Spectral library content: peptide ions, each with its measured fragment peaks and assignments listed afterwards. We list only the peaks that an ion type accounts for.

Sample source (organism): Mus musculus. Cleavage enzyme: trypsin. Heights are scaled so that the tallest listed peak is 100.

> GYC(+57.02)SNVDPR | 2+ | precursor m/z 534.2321
m/z 272.171; relInt 100; label y(2) / m/z 193.097; relInt 27; label a(2) / m/z 133.043; relInt 21; label imm. C(cam) / m/z 136.076; relInt 17; label imm. Y / m/z 687.339; relInt 13; label y(6) / m/z 175.119; relInt 11; label y(1) / m/z 847.369; relInt 10; label y(7) / m/z 221.092; relInt 6; label b(2) / m/z 255.145; relInt 4; label y(2)-NH3 / m/z 248.070; relInt 4; label int C(+57.02)S /
m/z 600.314; relInt 3; label y(5) / m/z 381.123; relInt 3; label b(3) / m/z 362.111; relInt 2; label int C(+57.02)SN / m/z 254.160; relInt 2; label y(2)-H2O / m/z 158.092; relInt 2; label y(1)-NH3 / m/z 387.196; relInt 1; label y(3) / m/z 214.117; relInt 1; label int NV / m/z 486.267; relInt 1; label y(4) / m/z 461.178; relInt 1; label int C(+57.02)SNV
How sure: 99%

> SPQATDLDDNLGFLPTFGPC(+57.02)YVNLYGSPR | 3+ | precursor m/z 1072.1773
m/z 120.081; relInt 100; label imm. F / m/z 1382.651; relInt 55; label y(12) / m/z 1325.632; relInt 41; label y(11) / m/z 1727.825; relInt 41; label y(15) / m/z 864.413; relInt 32; label y(15)^2+ / m/z 806.416; relInt 30; label y(7) / m/z 416.226; relInt 27; label y(4) / m/z 579.288; relInt 25; label y(5) / m/z 181.097; relInt 22; label int PT-H2O / m/z 663.317; relInt 22; label y(11)^2+ /
m/z 1057.440; relInt 22; label b(10) / m/z 136.076; relInt 21; label imm. Y / m/z 1227.548; relInt 19; label b(12) / m/z 905.486; relInt 18; label y(8) / m/z 272.171; relInt 17; label y(2) / m/z 1068.542; relInt 14; label y(9) / m/z 199.107; relInt 13; label int PT / m/z 101.071; relInt 13; label imm. Q / m/z 175.119; relInt 12; label y(1) / m/z 692.371; relInt 11; label y(6) /
m/z 1529.733; relInt 11; label y(13) / m/z 1374.602; relInt 11; label b(13) / m/z 1210.517; relInt 10; label b(12)-NH3 / m/z 226.118; relInt 10; label int PQ / m/z 403.195; relInt 9; label int PTFG / m/z 171.113; relInt 9; label int LG / m/z 485.230; relInt 9; label b(5) / m/z 1209.523; relInt 8; label b(12)-H2O / m/z 1357.607; relInt 8; label b(13)-NH3 / m/z 1487.708; relInt 8; label b(14) /
m/z 943.389; relInt 8; label b(9) / m/z 359.207; relInt 8; label y(3) / m/z 713.343; relInt 8; label b(7) / m/z 133.043; relInt 8; label imm. C(cam) / m/z 513.231; relInt 7; label int PQATD / m/z 1170.531; relInt 7; label b(11) / m/z 765.363; relInt 7; label y(13)^2+ / m/z 258.089; relInt 7; label int PC(+57.02) / m/z 828.364; relInt 7; label b(8) / m/z 920.956; relInt 7; label y(16)^2+ /
m/z 691.832; relInt 6; label y(12)^2+ / m/z 695.335; relInt 6; label b(7)-H2O / m/z 600.264; relInt 6; label b(6) / m/z 384.188; relInt 6; label b(4) / m/z 228.133; relInt 6; label int NL
How sure: 99%

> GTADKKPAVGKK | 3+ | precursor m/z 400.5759
m/z 129.102; relInt 100; label y(1)-H2O / m/z 599.385; relInt 41; label y(6) / m/z 147.112; relInt 29; label y(1) / m/z 131.081; relInt 27; label a(2) / m/z 159.076; relInt 22; label b(2) / m/z 521.322; relInt 20; label y(10)^2+ / m/z 394.569; relInt 15; label p-H2O^3+ / m/z 186.123; relInt 15; label int GK / m/z 428.293; relInt 13; label y(8)^2+ / m/z 485.810; relInt 10; label y(9)^2+ /
m/z 431.298; relInt 10; label y(4) / m/z 130.086; relInt 10; label y(1)-NH3 / m/z 300.195; relInt 9; label y(6)^2+ / m/z 727.476; relInt 9; label y(7) / m/z 141.066; relInt 8; label b(2)-H2O / m/z 502.332; relInt 8; label y(5) / m/z 453.281; relInt 8; label int PAVGK / m/z 257.197; relInt 8; label y(2)-H2O / m/z 332.229; relInt 7; label y(3) / m/z 419.780; relInt 6; label y(8)-NH3^2+ /
m/z 381.567; relInt 6; label y(11)^3+ / m/z 443.258; relInt 6; label int ADKK / m/z 169.096; relInt 6; label int PA / m/z 512.319; relInt 6; label y(10)-H2O^2+ / m/z 527.306; relInt 6; label b(11)^2+ / m/z 345.141; relInt 6; label b(4) / m/z 244.130; relInt 5; label int DK
How sure: 99%

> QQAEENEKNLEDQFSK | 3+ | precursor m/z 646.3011
m/z 129.102; relInt 100; label y(1)-H2O / m/z 240.097; relInt 82; label b(2)-NH3 / m/z 980.468; relInt 57; label y(8) / m/z 753.341; relInt 48; label y(6) / m/z 234.145; relInt 47; label y(2) / m/z 640.298; relInt 43; label p-H2O^3+ / m/z 624.298; relInt 40; label y(5) / m/z 311.135; relInt 37; label b(3)-NH3 / m/z 840.888; relInt 35; label y(14)^2+ / m/z 866.424; relInt 34; label y(7) /
m/z 381.213; relInt 31; label y(3) / m/z 147.113; relInt 30; label y(1) / m/z 120.081; relInt 27; label imm. F / m/z 201.087; relInt 25; label int AE / m/z 811.321; relInt 25; label b(7)-H2O / m/z 509.273; relInt 24; label y(4) / m/z 102.055; relInt 23; label imm. E / m/z 239.113; relInt 22; label b(2)-H2O / m/z 130.086; relInt 20; label y(1)-NH3 / m/z 244.093; relInt 19; label int EN /
m/z 101.071; relInt 18; label a(1) / m/z 682.280; relInt 18; label b(6)-H2O / m/z 805.367; relInt 17; label y(13)^2+ / m/z 731.848; relInt 17; label y(12)-H2O^2+ / m/z 676.325; relInt 17; label y(11)^2+ / m/z 740.846; relInt 15; label y(12)^2+ / m/z 492.245; relInt 15; label y(4)-NH3 / m/z 1108.559; relInt 14; label y(9) / m/z 568.232; relInt 13; label b(5)-H2O / m/z 554.784; relInt 13; label y(9)^2+ /
m/z 216.133; relInt 13; label y(2)-H2O / m/z 439.194; relInt 13; label b(4)-H2O / m/z 832.375; relInt 12; label y(14)-NH3^2+ / m/z 812.303; relInt 12; label b(7)-NH3 / m/z 355.122; relInt 11; label int EEN-H2O / m/z 527.235; relInt 10; label b(9)-H2O^2+ / m/z 257.125; relInt 10; label b(2) / m/z 796.365; relInt 9; label y(13)-H2O^2+ / m/z 310.150; relInt 9; label b(3)-H2O / m/z 963.440; relInt 9; label y(8)-NH3 /
m/z 735.330; relInt 8; label y(6)-H2O / m/z 173.091; relInt 8; label int AE-CO / m/z 705.805; relInt 8; label b(12)-H2O^2+ / m/z 200.138; relInt 8; label int NL-CO / m/z 373.135; relInt 8; label int EEN / m/z 491.260; relInt 7; label y(4)-H2O / m/z 228.133; relInt 7; label int NL / m/z 1054.440; relInt 7; label b(9)-NH3 / m/z 939.417; relInt 6; label b(8)-H2O / m/z 226.081; relInt 6; label int EN-H2O /
m/z 619.305; relInt 5; label y(10)^2+ / m/z 440.175; relInt 5; label b(4)-NH3 / m/z 610.299; relInt 5; label y(10)-H2O^2+ / m/z 330.129; relInt 5; label int AEE
How sure: 99%

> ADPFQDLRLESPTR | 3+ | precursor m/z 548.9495
m/z 681.361; relInt 100; label y(11)^2+ / m/z 486.285; relInt 87; label y(8)^2+ / m/z 730.388; relInt 79; label y(12)^2+ 13C / m/z 729.888; relInt 79; label y(12)^2+ / m/z 607.828; relInt 74; label y(10)^2+ / m/z 217.133; relInt 41; label int PF-CO / m/z 486.926; relInt 40; label y(12)^3+ / m/z 159.076; relInt 20; label a(2) / m/z 187.071; relInt 19; label b(2) / m/z 543.798; relInt 17; label y(9)^2+ /
m/z 175.119; relInt 17; label y(1) / m/z 120.081; relInt 16; label imm. F / m/z 460.251; relInt 15; label y(4) / m/z 245.128; relInt 15; label int PF / m/z 488.214; relInt 13; label int DPFQ / m/z 599.316; relInt 10; label y(10)-NH3^2+ / m/z 702.378; relInt 8; label y(6) / m/z 101.071; relInt 8; label imm. Q / m/z 721.378; relInt 6; label y(12)-NH3^2+ / m/z 598.822; relInt 6; label y(10)-H2O^2+ /
m/z 589.292; relInt 5; label y(5) / m/z 185.091; relInt 5; label int SP / m/z 672.853; relInt 4; label y(11)-NH3^2+ / m/z 1069.558; relInt 4; label y(9)-NH3 / m/z 391.160; relInt 4; label int FQD / m/z 112.087; relInt 3; label imm. R-NH3 / m/z 102.055; relInt 3; label imm. E / m/z 169.059; relInt 3; label b(2)-H2O / m/z 356.191; relInt 3; label y(3)-NH3 / m/z 841.449; relInt 3; label y(7)-NH3 /
m/z 787.398; relInt 2; label y(13)^2+ / m/z 213.086; relInt 2; label int DP / m/z 720.877; relInt 2; label y(12)-H2O^2+ / m/z 429.742; relInt 2; label y(7)^2+ / m/z 672.354; relInt 2; label y(11)-H2O^2+ / m/z 276.134; relInt 2; label int FQ / m/z 477.771; relInt 2; label y(8)-NH3^2+ / m/z 373.223; relInt 2; label y(3)
How sure: 99%